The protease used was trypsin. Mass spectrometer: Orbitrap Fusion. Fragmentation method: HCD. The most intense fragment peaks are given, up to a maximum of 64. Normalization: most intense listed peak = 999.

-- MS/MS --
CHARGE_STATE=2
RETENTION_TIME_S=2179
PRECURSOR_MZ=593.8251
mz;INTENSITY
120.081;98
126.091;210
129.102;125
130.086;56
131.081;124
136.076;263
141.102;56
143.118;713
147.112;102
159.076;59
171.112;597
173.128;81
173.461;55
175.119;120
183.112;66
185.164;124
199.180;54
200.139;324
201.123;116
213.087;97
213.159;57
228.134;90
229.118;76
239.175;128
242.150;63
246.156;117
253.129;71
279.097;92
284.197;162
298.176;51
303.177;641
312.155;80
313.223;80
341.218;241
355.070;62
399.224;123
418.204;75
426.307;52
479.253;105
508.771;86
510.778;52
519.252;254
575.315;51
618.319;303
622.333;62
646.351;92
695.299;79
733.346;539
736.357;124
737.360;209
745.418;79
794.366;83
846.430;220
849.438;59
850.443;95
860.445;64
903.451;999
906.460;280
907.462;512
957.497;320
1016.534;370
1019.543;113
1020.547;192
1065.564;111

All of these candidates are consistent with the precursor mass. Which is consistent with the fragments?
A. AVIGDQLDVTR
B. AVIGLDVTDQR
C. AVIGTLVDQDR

B - AVIGLDVTDQR.

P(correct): 99%
Labelled peaks: 175.119 -> y1+, 303.177 -> y2+, 418.204 -> y3+, 519.252 -> y4+, 618.319 -> y5+, 733.346 -> y6+, 846.430 -> y7+, 903.451 -> y8+, 1016.534 -> y9+, 508.771 -> y9++, 171.112 -> b2+, 284.197 -> b3+, 341.218 -> b4+, 143.118 -> a2+, 313.223 -> a4+, 173.128 -> internal VT-CO, 183.112 -> internal VT-H2O, 185.164 -> internal VI-CO, 201.123 -> internal VT, 213.159 -> internal VI, 229.118 -> internal LD, 399.224 -> internal IGLD